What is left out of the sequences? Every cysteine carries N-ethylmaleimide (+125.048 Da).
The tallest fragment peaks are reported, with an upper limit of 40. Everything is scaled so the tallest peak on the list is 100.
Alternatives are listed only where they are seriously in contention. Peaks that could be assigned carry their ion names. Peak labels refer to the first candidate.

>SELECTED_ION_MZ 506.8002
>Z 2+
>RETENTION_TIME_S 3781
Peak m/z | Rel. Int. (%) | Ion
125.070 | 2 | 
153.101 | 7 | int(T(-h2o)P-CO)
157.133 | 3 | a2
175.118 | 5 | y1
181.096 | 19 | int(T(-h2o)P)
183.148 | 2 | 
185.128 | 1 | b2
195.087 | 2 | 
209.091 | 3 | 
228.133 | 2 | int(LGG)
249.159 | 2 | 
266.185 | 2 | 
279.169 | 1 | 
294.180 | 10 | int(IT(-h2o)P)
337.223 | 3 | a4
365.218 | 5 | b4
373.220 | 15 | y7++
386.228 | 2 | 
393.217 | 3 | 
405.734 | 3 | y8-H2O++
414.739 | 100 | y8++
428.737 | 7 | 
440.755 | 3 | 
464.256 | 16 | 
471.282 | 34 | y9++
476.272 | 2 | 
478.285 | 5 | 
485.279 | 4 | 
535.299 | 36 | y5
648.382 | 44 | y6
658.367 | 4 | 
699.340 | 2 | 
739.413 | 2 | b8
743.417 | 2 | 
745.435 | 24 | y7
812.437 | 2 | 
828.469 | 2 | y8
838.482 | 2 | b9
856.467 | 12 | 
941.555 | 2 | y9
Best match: AIT(-h2o)PLGGFVR
Estimated probability: 0.90
Runners-up: none found
Molecular formula: C48H77N13O11
Precursor mass error: -0.7 ppm
Explained intensity: 80%
Precursor neutral mass: 1011.586 Da
Residues the ladder does not order: G6-F8

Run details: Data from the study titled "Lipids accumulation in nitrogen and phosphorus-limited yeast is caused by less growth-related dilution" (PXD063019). Species listed for the study: Yarrowia lipolytica and Rhodotorula toruloides. Cryomilled cells lysed in SDS, reduced, NEM-alkylated, methanol-chloroform precipitated, UPS2 spiked, LysC/trypsin digested, medium-pH reverse-phase fractionated into 24 fractions; label-free DDA on nLC-1200 with Orbitrap Fusion Lumos, 90-min gradient. Conditions of this sample: strain: IFO0880; material: cells; method: label-free data-dependent acquisition, Orbitrap Fusion Lumos. Protein digestion was performed with trypsin. MS/MS fragmentation: HCD.